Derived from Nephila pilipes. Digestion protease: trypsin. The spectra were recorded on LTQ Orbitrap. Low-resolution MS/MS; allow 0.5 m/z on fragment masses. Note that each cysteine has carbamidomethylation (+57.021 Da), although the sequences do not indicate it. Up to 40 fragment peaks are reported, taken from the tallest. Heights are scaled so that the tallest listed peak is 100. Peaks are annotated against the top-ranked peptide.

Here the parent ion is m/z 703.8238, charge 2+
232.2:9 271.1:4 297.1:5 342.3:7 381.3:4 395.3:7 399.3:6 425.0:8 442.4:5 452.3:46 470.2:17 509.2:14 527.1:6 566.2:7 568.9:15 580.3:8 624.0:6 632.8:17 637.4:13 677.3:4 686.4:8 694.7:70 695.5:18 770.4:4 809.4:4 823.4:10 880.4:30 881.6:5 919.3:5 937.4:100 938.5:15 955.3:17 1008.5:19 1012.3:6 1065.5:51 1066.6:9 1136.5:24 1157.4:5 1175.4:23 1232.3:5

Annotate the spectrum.
232.2 = y2; 271.1 = b4; 342.3 = b5; 381.3 = b6-H2O; 395.3 = y3; 399.3 = b6; 442.4 = a7; 452.3 = y4; 470.2 = b7; 509.2 = b8-H2O; 566.2 = b9-H2O; 568.9 = y13^2; 580.3 = y5; 624.0 = y15-H2O^2; 632.8 = y15^2; 637.4 = y6; 677.3 = y7-NH3; 694.7 = prec-H2O^2; 770.4 = b11; 809.4 = b12-H2O; 823.4 = y8; 880.4 = y9; 881.6 = y9+i; 919.3 = y10-H2O; 937.4 = y10; 1008.5 = y11; 1065.5 = y12; 1066.6 = y12+i; 1136.5 = y13; 1157.4 = b15-H2O

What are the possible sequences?
- AAGAAGAGGEGGQGYGR (0.99)

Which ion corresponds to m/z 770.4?
Assignment for m/z 770.4: b11, i.e. the first 11 residues (AAGAAGAGGEG), charge 1+.

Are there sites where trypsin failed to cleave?
No missed sites.

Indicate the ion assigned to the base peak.
The signal at m/z 937.4 is annotated y10: the last 10 residues (GGEGGQGYGR), charge 1+.

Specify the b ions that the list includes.
b4, b5, b6, b7 and b11.